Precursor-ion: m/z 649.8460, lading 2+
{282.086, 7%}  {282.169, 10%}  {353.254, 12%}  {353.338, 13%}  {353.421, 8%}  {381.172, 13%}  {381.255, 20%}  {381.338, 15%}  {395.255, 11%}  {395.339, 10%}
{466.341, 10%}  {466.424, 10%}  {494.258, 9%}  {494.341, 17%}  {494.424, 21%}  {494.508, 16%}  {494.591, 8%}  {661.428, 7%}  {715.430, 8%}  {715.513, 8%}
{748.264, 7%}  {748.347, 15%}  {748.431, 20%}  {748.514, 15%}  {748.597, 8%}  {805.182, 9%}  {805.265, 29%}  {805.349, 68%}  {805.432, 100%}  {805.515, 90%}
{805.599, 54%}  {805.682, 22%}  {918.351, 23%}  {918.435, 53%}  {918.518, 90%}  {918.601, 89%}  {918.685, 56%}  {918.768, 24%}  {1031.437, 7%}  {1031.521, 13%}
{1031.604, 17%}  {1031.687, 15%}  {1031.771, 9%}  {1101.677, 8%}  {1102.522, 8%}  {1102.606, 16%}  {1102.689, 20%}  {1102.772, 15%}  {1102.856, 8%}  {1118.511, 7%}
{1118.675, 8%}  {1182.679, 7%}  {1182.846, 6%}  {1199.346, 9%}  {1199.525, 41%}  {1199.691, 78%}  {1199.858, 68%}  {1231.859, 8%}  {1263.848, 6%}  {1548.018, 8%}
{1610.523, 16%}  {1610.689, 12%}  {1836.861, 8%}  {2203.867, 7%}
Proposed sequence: VPAIIGSNGWER, highly likely
Formula: C58H91N17O17
Monoisotopic mass: 1297.6779 Da
Error: -0.3 ppm
Matched intensity: 15%
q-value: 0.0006
Measured neutral mass: 1297.677 Da
Residues the ladder does not order: V1-P2, S7-R12
Annotation:
m/z 353.254: a4
m/z 381.255: b4
m/z 466.341: a5
m/z 494.341: b5
m/z 748.347: y6
m/z 805.349: y7
m/z 918.435: y8
m/z 1031.521: y9
m/z 1102.522: y10

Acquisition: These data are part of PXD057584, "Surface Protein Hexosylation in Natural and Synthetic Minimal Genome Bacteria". Species listed for the study: Mycoplasmoides genitalium G37 and Mycoplasma mycoides subsp. capri str. GM12. Sample details: strain: JCVI-Syn3A; material: membrane-enriched cell fraction; genotype: synthetic minimal genome; medium: SP4 medium with 3 mg/mL maltose; time: stationary phase; extract: trypsin/Lys-C digest, C18 cleanup. Enzymatic digestion was performed using trypsin. The instrument used was LTQ Orbitrap Velos Pro.